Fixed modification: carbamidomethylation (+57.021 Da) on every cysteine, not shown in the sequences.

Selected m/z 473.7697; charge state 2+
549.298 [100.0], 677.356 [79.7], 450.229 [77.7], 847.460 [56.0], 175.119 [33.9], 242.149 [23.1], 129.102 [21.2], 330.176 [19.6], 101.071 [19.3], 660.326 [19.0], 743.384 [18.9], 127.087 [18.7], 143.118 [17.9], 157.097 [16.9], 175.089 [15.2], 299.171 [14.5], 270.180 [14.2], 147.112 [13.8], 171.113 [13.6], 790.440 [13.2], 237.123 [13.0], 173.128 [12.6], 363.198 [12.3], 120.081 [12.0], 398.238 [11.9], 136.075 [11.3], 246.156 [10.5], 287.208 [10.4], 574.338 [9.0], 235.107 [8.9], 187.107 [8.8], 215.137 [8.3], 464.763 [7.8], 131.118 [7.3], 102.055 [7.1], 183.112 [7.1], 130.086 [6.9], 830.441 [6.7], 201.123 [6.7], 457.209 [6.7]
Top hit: VGLQVSSTR, probability 99%
PTMs: none; Precursor error: +0.5 ppm; Backbone bonds with an ion: 7 of 8; Residues whose order the peaks leave open: S7-T8
Fragment ions:
| m/z | ion |
|---|---|
| 175.119 | y1 |
| 363.198 | y3 |
| 450.229 | y4 |
| 549.298 | y5 |
| 677.356 | y6 |
| 790.440 | y7 |
| 847.460 | y8 |
| 157.097 | b2 |
| 270.180 | b3 |
| 398.238 | b4 |
| 660.326 | y6-NH3 |
| 330.176 | y6-H2O^2 |
| 830.441 | y8-NH3 |
| 129.102 | a2 |
| 464.763 | parent-H2O^2 |
| 143.118 | internal GL-CO |
| 171.113 | internal GL |
| 187.107 | internal VS |
| 242.149 | internal LQ |
| 299.171 | internal GLQ |
| 101.071 | imm. Q |

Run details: In terms of species, the sample is from Marchantia polymorpha. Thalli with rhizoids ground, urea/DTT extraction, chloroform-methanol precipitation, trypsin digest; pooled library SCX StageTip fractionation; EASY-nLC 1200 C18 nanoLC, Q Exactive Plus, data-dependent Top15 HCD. Experimental condition: run type: fraction series; material: thallus with rhizoids; pooled conditions: Tak-1, Tak-2, Mpfer-1, Mpmri-1; extract: strong cation exchange fractionation; fraction: SCX fraction 5. Enzyme: trypsin. Recorded with HCD fragmentation (instrument: Q Exactive Plus).